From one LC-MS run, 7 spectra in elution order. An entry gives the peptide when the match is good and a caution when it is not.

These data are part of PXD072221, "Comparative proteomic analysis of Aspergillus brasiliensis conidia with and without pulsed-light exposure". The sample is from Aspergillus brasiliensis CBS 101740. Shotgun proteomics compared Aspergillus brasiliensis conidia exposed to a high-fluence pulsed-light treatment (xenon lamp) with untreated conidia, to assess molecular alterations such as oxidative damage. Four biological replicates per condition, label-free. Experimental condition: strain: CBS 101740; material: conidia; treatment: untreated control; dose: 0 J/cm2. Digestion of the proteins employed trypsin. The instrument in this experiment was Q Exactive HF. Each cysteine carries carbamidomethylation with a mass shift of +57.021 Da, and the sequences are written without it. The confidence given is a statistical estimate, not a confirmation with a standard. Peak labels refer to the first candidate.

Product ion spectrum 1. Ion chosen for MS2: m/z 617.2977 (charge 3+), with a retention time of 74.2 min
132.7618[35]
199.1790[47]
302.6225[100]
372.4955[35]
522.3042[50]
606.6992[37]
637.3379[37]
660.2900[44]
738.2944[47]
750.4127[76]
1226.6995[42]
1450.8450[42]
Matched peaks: y4 = 522.3042, y5 +D = 637.3379, y6 +L = 750.4127, b7 = 738.2944
Sequences that fit:
1. DGAHEEVM[Oxidation]TILDLYAR with an M+1 precursor - fairly confident, 90%
Modified residues: oxidation on M8 | Intensity explained: 35% | Source protein: proline--tRNA ligase (ASPBRDRAFT_187593, A0A1L9U5D7) | Protein positions: 254-269 | Protein's organism: Aspergillus brasiliensis | Residues the ladder does not order: D1-V7, M8-I10, L13-R16

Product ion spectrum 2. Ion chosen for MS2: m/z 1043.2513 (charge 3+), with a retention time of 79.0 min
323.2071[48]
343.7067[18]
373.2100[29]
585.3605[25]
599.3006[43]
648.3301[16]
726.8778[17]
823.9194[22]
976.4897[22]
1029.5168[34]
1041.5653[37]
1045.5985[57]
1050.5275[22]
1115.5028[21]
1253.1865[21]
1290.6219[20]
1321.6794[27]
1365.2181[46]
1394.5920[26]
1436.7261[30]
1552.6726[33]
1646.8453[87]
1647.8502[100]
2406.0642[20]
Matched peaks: y6 2+ = 343.7067, y11 = 1321.6794, y12 +D = 1436.7261, y14 +PI = 1646.8453, y14 2+ = 823.9194, y18 2+ = 1041.5653, y24 2+ = 1365.2181, b10 = 1045.5985, PPK internal = 323.2071, PQPEPV internal = 648.3301, y14 13C = 1647.8502
Sequences that fit:
1. GIVKPQPEPVPPKIPIDYSWAQELGLVR with an M+1 precursor - tentative, 60%
2. something unlisted - tentative, 40%

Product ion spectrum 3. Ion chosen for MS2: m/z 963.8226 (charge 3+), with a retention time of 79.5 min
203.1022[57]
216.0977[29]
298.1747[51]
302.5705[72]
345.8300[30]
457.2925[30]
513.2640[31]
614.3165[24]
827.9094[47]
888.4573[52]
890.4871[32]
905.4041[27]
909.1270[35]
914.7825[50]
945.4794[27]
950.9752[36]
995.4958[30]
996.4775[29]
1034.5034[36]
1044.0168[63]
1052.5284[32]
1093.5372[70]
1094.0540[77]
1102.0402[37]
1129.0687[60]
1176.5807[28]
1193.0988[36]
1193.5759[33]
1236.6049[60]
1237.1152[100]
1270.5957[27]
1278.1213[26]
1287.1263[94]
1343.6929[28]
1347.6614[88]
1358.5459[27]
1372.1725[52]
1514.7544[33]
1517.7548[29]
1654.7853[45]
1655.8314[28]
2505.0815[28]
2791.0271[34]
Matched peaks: y4 = 457.2925, y11 = 1176.5807, y13 +GN = 1347.6614, y15 +AV = 1517.7548, y16 2+ +H = 827.9094, y18 2+ +FV = 950.9752, y20 2+ +AD = 1044.0168, y21 2+ +V = 1093.5372, y22 2+ +A = 1129.0687, y23 2+ +Q = 1193.0988, y24 2+ +S = 1236.6049, y25 2+ +T = 1287.1263, y26 2+ +I = 1343.6929, b2 +TT = 203.1022, y25-H2O 2+ = 1278.1213, b3-H2O = 298.1747, b6-H2O = 614.3165, SQ internal = 216.0977, y24 2+ 13C = 1237.1152
Sequences that fit:
1. TTITSQAVADFVHAVGNTGEAFVDRPGK with an M+1 precursor - fairly confident, 90%
Modified residues: none | Intensity explained: 51% | Source protein: Fatty acid synthase subunit beta (ASPBRDRAFT_194025, A0A1L9UV02) | Protein positions: 1313-1340 | Protein's organism: Aspergillus brasiliensis | Residues the ladder does not order: A9-D10, F11-V12, A14-V15, G16-N17, T18-D24, R25-K28

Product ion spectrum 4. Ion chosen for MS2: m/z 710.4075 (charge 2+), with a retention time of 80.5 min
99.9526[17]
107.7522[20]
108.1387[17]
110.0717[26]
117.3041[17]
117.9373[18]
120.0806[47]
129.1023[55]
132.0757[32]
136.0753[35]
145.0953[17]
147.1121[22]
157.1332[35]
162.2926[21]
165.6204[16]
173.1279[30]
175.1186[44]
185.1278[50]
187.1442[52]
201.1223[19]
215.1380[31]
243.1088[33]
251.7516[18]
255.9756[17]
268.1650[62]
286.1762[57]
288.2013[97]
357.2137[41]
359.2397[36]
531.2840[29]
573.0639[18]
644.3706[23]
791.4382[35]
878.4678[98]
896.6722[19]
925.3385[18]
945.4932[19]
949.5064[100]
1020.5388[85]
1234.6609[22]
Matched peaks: y1 +R = 175.1186, y3 +LA = 359.2397, y5 +GD = 531.2840, y6 +I = 644.3706, y7 +F = 791.4382, y8 +S = 878.4678, y9 +A = 949.5064, y10 +A = 1020.5388, y12 +TL = 1234.6609, b2 +IA = 185.1278, b3 +T = 286.1762, b3-H2O = 268.1650, a2 = 157.1332, TL-CO internal = 187.1442, TL internal = 215.1380, ATLA internal = 357.2137, immonium F = 120.0806
Sequences that fit:
1. IATLAASFIGDLAR with an M+1 precursor - confident, 99%
Modified residues: none | Intensity explained: 58% | Source protein: Phosphoacetylglucosamine mutase (ASPBRDRAFT_629961, A0A1L9UG57) | Protein positions: 311-324 | Protein's organism: Aspergillus brasiliensis | Residues the ladder does not order: I1-A2, G10-D11, L12-A13

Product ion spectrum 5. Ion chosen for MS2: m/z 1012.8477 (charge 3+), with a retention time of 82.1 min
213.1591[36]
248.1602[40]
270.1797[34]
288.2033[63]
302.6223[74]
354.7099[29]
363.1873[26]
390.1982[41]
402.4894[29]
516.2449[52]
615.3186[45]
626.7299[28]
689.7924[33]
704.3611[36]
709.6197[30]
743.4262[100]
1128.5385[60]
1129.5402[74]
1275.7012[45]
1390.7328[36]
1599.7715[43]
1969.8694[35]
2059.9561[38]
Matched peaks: y2 +TK = 248.1602, y3 +D = 363.1873, y7 = 743.4262, b2 +VL = 213.1591, b3 +G = 270.1797
Sequences that fit:
1. VLGFDSNSAGVDAYGAHVAVDVFPIGIDTK with an M+2 precursor - tentative, 60%
2. something unlisted - tentative, 40%

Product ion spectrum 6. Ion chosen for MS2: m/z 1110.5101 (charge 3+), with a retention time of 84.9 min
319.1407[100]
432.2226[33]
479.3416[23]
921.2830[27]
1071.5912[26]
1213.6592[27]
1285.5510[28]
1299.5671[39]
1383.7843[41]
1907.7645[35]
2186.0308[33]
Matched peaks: y10 = 1299.5671, b3 +NGF = 319.1407, b4 +L = 432.2226
Sequences that fit:
1. NGFLVEVGDTDAVAQHLFDLCTDDDLYER with an M+2 precursor - tentative, 45%
2. NGFLVEVGDTDAVAQ[Deamidated]HLFDLCTDDDLYER with an M+1 precursor - doubtful, 15%
3. something unlisted - tentative, 40%
Either deamidation, or the instrument picked a heavier isotope.

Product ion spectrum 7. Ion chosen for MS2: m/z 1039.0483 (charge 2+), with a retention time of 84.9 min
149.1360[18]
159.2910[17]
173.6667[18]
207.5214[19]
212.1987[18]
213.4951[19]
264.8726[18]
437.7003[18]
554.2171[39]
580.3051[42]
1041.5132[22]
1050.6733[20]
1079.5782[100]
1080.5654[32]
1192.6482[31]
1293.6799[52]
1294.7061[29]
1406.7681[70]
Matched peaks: y4 = 580.3051, y9 = 1079.5782, y10 +L = 1192.6482, y11 +T = 1293.6799, y12 +L = 1406.7681, b5-NH3 = 554.2171
Sequences that fit:
1. QAQQDVLTLGITIDEYLR with an M+1 precursor - tentative, 45%
2. QAQQ[Deamidated]DVLTLGITIDEYLR - doubtful, 20%
3. QAQ[Deamidated]QDVLTLGITIDEYLR - doubtful, 15%
4. Q[Deamidated]AQQDVLTLGITIDEYLR - doubtful, 10%
Either deamidation, or the instrument picked a heavier isotope.
Source protein: PX domain-containing protein (ASPBRDRAFT_119003, A0A1L9USH8) | Protein positions: 395-412 | Protein's organism: Aspergillus brasiliensis